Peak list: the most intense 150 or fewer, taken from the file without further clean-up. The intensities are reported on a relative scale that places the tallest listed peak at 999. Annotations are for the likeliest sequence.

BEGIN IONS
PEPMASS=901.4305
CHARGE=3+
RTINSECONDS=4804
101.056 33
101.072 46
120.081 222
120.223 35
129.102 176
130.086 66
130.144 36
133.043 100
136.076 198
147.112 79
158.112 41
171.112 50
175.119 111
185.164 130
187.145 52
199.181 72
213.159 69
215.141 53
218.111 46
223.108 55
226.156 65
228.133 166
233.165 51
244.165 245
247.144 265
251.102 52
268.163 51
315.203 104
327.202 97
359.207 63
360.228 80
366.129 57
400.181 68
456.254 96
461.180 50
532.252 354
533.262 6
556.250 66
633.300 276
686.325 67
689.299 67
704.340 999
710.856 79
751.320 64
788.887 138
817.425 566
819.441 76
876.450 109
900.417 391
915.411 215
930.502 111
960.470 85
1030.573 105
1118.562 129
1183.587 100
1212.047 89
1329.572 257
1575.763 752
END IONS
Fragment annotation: 147.112 [y1], 244.165 [y2], 315.203 [y3], 532.252 [y5], 633.300 [y6], 704.340 [y7], 817.425 [y8], 930.502 [y9], 213.159 [b2], 876.450 [b8], 1118.562 [b10], 129.102 [y1-18], 130.086 [y1-17], 226.156 [y2-18], 686.325 [y7-18], 185.164 [a2], 187.145 [internal TL-28], 215.141 [internal TL], 223.108 [internal SY-28], 228.133 [internal LN], 251.102 [internal SY], 366.129 [internal SYD], 400.181 [internal LNDG], 133.043 [C(cam) immonium], 136.076 [Y immonium]
Proposed peptides:
  IVTLNDGYEISYDEC[+57.0215]LIATGC[+57.0215]APK (90%)
Formula: C117H184N28O41S2; Mass error: +3.0 ppm; Matched intensity: 52%; Bond coverage: 11 of 23; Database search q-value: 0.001

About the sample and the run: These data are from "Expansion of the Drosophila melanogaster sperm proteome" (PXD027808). The sample was prepared from Drosophila melanogaster. Sample details: strain: w1118; material: sperm from seminal vesicles; time: 7 days old; medium: cornmeal medium. Digestion: trypsin. Spectra from Q Exactive.